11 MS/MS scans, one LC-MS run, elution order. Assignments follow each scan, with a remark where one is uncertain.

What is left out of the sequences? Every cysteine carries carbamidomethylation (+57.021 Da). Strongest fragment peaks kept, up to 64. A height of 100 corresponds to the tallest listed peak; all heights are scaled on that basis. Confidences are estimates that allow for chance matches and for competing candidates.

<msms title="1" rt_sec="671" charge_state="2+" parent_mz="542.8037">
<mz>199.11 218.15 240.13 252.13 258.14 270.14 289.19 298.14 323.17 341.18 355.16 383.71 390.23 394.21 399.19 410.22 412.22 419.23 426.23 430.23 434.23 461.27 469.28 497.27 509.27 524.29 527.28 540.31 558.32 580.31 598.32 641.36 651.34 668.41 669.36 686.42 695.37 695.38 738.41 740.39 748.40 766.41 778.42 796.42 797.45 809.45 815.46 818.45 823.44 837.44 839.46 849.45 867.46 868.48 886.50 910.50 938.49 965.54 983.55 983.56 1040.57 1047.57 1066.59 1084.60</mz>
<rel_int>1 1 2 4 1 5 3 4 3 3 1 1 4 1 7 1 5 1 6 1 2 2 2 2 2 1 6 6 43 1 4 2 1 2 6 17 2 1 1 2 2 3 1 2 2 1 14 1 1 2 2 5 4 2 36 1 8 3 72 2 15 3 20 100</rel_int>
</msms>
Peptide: TPAEKPATAAK
ID confidence: high
Bond coverage: 10 of 10
Assignments:
m/z 1084.60: precursor
m/z 983.55: y10
m/z 558.32: y6
m/z 886.50: y9
m/z 686.42: y7
m/z 815.46: y8
m/z 938.49: b10
m/z 399.19: b4
m/z 527.28: b5
m/z 426.23: internal-PAEK
m/z 540.31: y6-H2O
m/z 270.14: b3
m/z 849.45: b9-H2O
m/z 412.22: internal-PATAA
m/z 298.14: internal-PAE
m/z 390.23: y4
m/z 867.46: b9
m/z 252.13: b3-H2O
m/z 341.18: internal-PATA
m/z 965.54: y10-H2O
m/z 289.19: y3
m/z 461.27: y5
m/z 868.48: y9-H2O
m/z 839.46: a9
m/z 797.45: y8-H2O
m/z 509.27: b5-H2O
m/z 796.42: b8
m/z 695.37: b7
m/z 668.41: y7-H2O
m/z 434.23: b9++
m/z 199.11: b2
m/z 218.15: y2
m/z 778.42: b8-H2O
m/z 910.50: a10

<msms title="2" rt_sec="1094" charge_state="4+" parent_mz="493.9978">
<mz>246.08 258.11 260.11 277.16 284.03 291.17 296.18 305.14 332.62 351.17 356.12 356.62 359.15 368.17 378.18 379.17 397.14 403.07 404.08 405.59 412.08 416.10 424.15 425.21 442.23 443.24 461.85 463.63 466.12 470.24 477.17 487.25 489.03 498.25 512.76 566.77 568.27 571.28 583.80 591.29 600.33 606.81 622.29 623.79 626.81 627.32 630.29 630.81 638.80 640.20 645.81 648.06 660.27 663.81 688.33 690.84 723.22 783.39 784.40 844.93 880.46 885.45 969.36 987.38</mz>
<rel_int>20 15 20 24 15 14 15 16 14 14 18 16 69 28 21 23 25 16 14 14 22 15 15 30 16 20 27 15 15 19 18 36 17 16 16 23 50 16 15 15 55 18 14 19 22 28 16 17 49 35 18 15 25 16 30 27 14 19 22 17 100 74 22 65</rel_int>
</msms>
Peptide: KTQEIPSGHDPSKYETR
ID confidence: high
Bond coverage: 8 of 16
Assignments:
m/z 880.46: y7
m/z 359.15: internal-TQE
m/z 600.33: b5
m/z 568.27: y4
m/z 638.80: y11++
m/z 487.25: b4
m/z 397.14: internal-SGHD
m/z 379.17: internal-PSGH
m/z 566.77: y9++
m/z 378.18: y9+++
m/z 783.39: y6
m/z 498.25: y8++
m/z 630.29: y11-NH3++

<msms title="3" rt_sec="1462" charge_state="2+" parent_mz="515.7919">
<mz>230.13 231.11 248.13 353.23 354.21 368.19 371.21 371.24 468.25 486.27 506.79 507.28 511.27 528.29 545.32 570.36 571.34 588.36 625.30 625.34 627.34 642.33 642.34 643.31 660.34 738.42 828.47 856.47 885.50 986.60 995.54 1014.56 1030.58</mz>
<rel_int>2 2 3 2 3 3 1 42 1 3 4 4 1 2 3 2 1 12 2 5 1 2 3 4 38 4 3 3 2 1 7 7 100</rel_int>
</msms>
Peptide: QFLRDPVR
ID confidence: fairly high
Bond coverage: 3 of 7
Assignments:
m/z 1030.58: precursor
m/z 371.24: y3
m/z 660.34: b5
m/z 625.34: y5-NH3
m/z 507.28: precursor-NH3++
m/z 738.42: y6-NH3
m/z 643.31: b5-NH3
m/z 506.79: precursor-H2O++
m/z 642.34: b5-H2O
m/z 486.27: y4
m/z 354.21: y3-NH3
m/z 545.32: b4
m/z 828.47: a7
m/z 856.47: b7
m/z 885.50: y7-NH3
m/z 528.29: b4-NH3
m/z 468.25: y4-H2O
m/z 371.21: b3-H2O

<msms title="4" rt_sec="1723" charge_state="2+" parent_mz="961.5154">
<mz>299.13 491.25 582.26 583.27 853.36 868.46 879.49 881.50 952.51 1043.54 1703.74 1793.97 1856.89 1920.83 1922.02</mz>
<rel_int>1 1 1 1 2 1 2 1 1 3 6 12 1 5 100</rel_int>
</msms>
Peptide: GAPPVKDLTPSGPTIQESK
ID confidence: low
Assignments:
m/z 1922.02: precursor
m/z 1793.97: y17
m/z 1043.54: y10
m/z 879.49: b9
m/z 491.25: y4
m/z 952.51: precursor-H2O++

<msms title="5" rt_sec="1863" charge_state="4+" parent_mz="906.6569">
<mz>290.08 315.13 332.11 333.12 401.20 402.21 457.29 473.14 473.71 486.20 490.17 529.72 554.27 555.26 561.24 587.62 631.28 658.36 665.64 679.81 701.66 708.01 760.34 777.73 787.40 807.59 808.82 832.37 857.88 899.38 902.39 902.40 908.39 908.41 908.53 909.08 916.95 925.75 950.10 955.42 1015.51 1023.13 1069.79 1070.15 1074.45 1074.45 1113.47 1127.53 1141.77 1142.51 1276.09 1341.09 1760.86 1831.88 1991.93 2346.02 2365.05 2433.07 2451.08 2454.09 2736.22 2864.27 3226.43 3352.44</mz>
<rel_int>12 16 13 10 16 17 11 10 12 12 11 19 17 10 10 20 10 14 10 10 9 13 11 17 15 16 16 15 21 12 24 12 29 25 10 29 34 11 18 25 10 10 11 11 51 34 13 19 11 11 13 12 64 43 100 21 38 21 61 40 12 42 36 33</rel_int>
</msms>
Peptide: SLAECQAANEVSDEQCATSWATAQKDDAEKGPR
ID confidence: fairly high
Bond coverage: 10 of 32
Assignments:
m/z 1991.93: y18
m/z 1760.86: y16
m/z 2451.08: y22
m/z 1831.88: y17
m/z 2864.27: y26
m/z 1074.45: b10
m/z 3352.44: b31
m/z 955.42: y26+++
m/z 2433.07: y22-H2O
m/z 587.62: y16+++
m/z 315.13: internal-ANE
m/z 902.40: precursor-NH3++++
m/z 760.34: b7
m/z 457.29: y4
m/z 1015.51: y9
m/z 333.12: internal-CAT
m/z 561.24: b5

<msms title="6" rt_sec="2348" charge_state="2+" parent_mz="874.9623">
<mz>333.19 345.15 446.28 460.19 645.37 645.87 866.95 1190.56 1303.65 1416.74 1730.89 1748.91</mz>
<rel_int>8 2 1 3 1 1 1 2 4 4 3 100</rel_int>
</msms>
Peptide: CAIDLSNRPYLIWK
ID confidence: fairly high
Bond coverage: 5 of 13
Assignments:
m/z 1748.91: precursor
m/z 333.19: y2
m/z 1303.65: b11
m/z 1416.74: b12
m/z 460.19: b4
m/z 345.15: b3
m/z 1190.56: b10
m/z 645.87: y10++ M+1
m/z 446.28: y3
m/z 645.37: y10++

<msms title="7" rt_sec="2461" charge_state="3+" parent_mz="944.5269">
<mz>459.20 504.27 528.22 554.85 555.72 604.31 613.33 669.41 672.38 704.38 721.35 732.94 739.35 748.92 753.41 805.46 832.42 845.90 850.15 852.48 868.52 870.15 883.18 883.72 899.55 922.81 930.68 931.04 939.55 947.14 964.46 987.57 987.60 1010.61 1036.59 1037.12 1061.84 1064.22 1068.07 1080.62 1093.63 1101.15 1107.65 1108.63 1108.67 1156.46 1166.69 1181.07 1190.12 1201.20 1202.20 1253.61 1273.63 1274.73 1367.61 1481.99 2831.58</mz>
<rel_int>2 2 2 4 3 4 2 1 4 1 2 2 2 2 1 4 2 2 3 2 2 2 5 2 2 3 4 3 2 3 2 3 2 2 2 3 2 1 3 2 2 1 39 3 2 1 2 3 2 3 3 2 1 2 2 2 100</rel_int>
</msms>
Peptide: AGGVFAEQVIRPTGLIDPPVEVRPVSK
ID confidence: fairly high
Bond coverage: 7 of 26
Assignments:
m/z 2831.58: precursor
m/z 1107.65: y10
m/z 805.46: b16++
m/z 1036.59: y19++
m/z 613.33: b12++
m/z 748.92: b15++
m/z 852.48: y16++
m/z 1010.61: y9

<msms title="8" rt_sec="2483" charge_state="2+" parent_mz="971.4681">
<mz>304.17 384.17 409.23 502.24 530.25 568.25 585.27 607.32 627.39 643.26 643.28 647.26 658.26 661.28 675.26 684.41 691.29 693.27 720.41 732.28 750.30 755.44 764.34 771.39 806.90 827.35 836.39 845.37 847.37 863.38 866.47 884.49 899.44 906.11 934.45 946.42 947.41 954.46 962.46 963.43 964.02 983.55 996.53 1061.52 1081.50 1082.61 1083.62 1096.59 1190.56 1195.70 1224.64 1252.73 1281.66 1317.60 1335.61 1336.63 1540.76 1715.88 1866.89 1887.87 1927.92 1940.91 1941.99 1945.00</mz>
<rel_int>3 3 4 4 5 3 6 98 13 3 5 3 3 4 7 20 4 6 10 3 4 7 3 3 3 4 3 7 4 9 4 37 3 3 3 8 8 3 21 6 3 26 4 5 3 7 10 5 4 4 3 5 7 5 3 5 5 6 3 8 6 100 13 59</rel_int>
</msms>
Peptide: GSWAGAMGQTQFIPTSFR
ID confidence: high
Bond coverage: 9 of 17
Assignments:
m/z 607.32: y5
m/z 962.46: precursor-H2O++
m/z 720.41: y6
m/z 947.41: b10
m/z 1281.66: y11
m/z 1096.59: y9
m/z 1317.60: b13-H2O
m/z 1540.76: y14
m/z 530.25: b6
m/z 502.24: a6
m/z 661.28: b7
m/z 934.45: y17-NH3++
m/z 1224.64: y10
m/z 384.17: b4-H2O
m/z 643.26: b7-H2O
m/z 899.44: y16++
m/z 1335.61: b13
m/z 1866.89: y17-H2O

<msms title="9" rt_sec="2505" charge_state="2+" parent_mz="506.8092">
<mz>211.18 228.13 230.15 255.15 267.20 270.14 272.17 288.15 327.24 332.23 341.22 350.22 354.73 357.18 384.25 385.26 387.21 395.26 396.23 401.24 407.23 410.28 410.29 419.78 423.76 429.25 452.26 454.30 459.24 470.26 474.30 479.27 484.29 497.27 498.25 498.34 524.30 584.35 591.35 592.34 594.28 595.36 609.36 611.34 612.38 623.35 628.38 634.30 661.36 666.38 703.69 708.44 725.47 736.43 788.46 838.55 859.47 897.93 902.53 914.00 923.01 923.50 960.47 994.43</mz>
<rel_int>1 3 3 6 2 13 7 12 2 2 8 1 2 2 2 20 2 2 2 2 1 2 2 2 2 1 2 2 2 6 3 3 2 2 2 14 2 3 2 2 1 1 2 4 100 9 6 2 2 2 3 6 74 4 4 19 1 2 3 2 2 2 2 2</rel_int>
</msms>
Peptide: SSILNLIPR
ID confidence: high
Bond coverage: 6 of 8
Assignments:
m/z 612.38: y5
m/z 725.47: y6
m/z 385.26: y3
m/z 838.55: y7
m/z 498.34: y4
m/z 270.14: b3-H2O
m/z 288.15: b3
m/z 341.22: internal-ILN
m/z 272.17: y2
m/z 255.15: y2-NH3
m/z 708.44: y6-NH3
m/z 611.34: b6-NH3
m/z 228.13: internal-LN
m/z 497.27: b5-H2O
m/z 401.24: b4
m/z 454.30: y8-H2O++
m/z 419.78: y7++
m/z 354.73: y6-NH3++
m/z 498.25: b5-NH3
m/z 595.36: y5-NH3

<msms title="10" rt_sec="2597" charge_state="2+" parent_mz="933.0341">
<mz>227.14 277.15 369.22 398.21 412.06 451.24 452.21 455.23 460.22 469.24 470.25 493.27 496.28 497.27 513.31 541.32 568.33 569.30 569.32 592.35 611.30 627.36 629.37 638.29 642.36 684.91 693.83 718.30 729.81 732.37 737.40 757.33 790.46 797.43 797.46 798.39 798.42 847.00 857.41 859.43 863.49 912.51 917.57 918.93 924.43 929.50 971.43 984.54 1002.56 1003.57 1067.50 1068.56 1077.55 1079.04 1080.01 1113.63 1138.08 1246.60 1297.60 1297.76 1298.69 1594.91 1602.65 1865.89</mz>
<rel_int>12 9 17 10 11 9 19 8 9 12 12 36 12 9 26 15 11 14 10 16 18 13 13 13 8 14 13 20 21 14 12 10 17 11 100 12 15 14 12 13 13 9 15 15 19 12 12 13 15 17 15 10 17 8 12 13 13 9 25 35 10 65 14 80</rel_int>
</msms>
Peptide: TAVPQAPVVYLVNPGLAR
ID confidence: fairly high
Bond coverage: 7 of 17
Assignments:
m/z 797.46: y15++
m/z 1297.76: y12
m/z 513.31: y5
m/z 1003.57: y9 M+1
m/z 592.35: y11-NH3++
m/z 1002.56: y9
m/z 684.91: y13++
m/z 847.00: y16++
m/z 627.36: y6
m/z 863.49: b9
m/z 496.28: y5-NH3
m/z 497.27: b5

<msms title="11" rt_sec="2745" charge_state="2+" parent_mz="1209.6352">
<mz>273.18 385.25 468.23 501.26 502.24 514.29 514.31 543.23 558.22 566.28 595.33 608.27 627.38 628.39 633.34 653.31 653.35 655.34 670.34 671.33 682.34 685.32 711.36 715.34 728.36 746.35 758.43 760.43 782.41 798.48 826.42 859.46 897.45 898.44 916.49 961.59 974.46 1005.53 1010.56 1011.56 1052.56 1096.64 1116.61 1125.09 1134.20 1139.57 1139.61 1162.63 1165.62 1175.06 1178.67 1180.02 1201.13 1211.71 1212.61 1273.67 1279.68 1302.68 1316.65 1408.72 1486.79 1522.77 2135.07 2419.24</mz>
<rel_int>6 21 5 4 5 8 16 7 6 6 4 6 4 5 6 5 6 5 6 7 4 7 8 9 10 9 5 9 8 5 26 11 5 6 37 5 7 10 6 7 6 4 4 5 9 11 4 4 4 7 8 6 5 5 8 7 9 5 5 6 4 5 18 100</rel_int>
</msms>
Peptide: AVLEEQGVALEYTVGTMIELPR
ID confidence: high
Bond coverage: 13 of 21
Assignments:
m/z 916.49: y8
m/z 826.42: b8
m/z 385.25: y3
m/z 2135.07: y19
m/z 859.46: y7
m/z 1279.68: y11
m/z 514.29: y4
m/z 1011.56: b10 M+1
m/z 1408.72: y12
m/z 1010.56: b10
m/z 670.34: b6
m/z 1201.13: precursor-NH3++
m/z 653.31: b6-NH3
m/z 897.45: b9
m/z 1302.68: b12
m/z 758.43: y6
m/z 1165.62: y21-NH3++
m/z 1139.61: b11
m/z 1116.61: y10
m/z 627.38: y5

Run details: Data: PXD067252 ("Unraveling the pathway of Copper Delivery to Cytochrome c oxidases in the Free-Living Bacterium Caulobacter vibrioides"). The material is from Caulobacter vibrioides NA1000. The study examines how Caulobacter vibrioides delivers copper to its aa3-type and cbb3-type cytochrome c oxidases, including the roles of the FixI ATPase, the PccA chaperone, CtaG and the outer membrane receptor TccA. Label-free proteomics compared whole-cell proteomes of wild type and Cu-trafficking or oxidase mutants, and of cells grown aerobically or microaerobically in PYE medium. Sample conditions: strain: NA1000; material: whole cells. Proteins were proteolysed with trypsin. Which instrument? timsTOF Pro.